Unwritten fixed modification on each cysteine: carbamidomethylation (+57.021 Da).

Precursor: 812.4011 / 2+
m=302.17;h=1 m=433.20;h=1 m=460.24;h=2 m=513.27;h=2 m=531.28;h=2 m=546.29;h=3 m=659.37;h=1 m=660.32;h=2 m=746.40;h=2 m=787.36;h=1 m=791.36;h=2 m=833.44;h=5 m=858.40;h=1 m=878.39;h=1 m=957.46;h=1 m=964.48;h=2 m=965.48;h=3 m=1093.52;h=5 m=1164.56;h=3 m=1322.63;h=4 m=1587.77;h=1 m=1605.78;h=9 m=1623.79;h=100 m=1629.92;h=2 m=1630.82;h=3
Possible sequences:
1. K[Lactyl]TGTAEMSSILEER	good, 90%
PTMs: lactylation on K1; Elemental formula: C66H114N18O27S; Theoretical neutral mass: 1622.7822 Da; Precursor error: +3.4 ppm; Explained intensity: 87%; Protein match: ATP synthase F(1) complex subunit alpha, mitochondrial (Atp5f1a, Q03265); Residues: 45-58; Organism: Mus musculus; Precursor neutral mass: 1622.788 Da; Specificity: one end was not made by the enzyme
Ions assigned: {"b2": 302.17, "y3": 433.20, "b4": 460.24, "b5-H2O": 513.27, "b5": 531.28, "y4": 546.29, "y5": 659.37, "b6": 660.32, "y6": 746.40, "b7": 791.36, "y7": 833.44, "b8": 878.39, "y8": 964.48, "y9": 1093.52, "y10": 1164.56, "y12": 1322.63, "precursor": 1623.79}

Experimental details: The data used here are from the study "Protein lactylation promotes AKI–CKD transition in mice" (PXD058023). The analysed material came from Mus musculus. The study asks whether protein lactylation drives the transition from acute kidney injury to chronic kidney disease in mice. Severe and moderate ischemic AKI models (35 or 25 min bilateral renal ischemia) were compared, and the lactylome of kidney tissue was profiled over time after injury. The sample: material: kidney. The protease here was trypsin. Acquisition instrument: timsTOF Pro. Multiply charged fragments may be listed at their singly charged m/z, since the data were charge-deconvoluted.